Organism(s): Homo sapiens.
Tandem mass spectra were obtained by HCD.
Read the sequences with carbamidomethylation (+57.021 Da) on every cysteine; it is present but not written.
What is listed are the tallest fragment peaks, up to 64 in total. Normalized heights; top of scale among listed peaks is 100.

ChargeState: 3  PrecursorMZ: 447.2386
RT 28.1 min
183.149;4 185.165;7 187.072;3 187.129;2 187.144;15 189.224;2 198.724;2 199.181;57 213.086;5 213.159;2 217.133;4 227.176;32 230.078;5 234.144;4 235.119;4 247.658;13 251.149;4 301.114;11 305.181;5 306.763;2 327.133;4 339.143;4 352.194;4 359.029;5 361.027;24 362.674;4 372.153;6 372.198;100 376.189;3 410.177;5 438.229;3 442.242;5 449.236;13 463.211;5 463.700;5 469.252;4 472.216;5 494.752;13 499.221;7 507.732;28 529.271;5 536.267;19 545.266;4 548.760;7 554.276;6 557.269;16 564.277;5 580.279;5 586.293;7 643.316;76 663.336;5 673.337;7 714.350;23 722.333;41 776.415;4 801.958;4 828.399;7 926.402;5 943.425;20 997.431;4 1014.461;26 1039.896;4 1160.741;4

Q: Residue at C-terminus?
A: K, lysine.

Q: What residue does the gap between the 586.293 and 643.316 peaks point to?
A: Observed 57.023, residue mass 57.021, matched to glycine (G).

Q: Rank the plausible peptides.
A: ILVADNAGGSHASK
Confidence: almost certain, 99%

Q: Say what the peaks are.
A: 185.165 -> int(LV-CO) | 187.072 -> int(AD) | 199.181 -> a2 | 213.159 -> int(LV) | 227.176 -> b2 | 230.078 -> int(DN) | 234.144 -> y2 | 301.114 -> int(ADN) | 305.181 -> y3 | 339.143 -> int(GGSH) | 372.153 -> int(ADNA) | 442.242 -> y4 | 463.211 -> y10-H2O++ | 463.700 -> y10-NH3++ | 472.216 -> y10++ | 499.221 -> y11-NH3++ | 507.732 -> y11++ | 529.271 -> y5 | 545.266 -> b12-NH3++ | 548.760 -> y12-NH3++ | 557.269 -> y12++ | 586.293 -> y6 | 643.316 -> y7 | 714.350 -> y8 | 828.399 -> y9 | 926.402 -> y10-NH3 | 943.425 -> y10 | 997.431 -> y11-NH3 | 1014.461 -> y11

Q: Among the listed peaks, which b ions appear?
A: b2.

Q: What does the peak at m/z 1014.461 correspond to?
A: At m/z 1014.461: y11, corresponding to the last 11 residues (ADNAGGSHASK), charge 1+.

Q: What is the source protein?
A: Interferon regulatory factor 2-binding protein 2 (IRF2BP2, Q7Z5L9), residues 429 to 442.

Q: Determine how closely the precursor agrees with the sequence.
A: Theory gives m/z 447.2370; the error is then +3.6 ppm.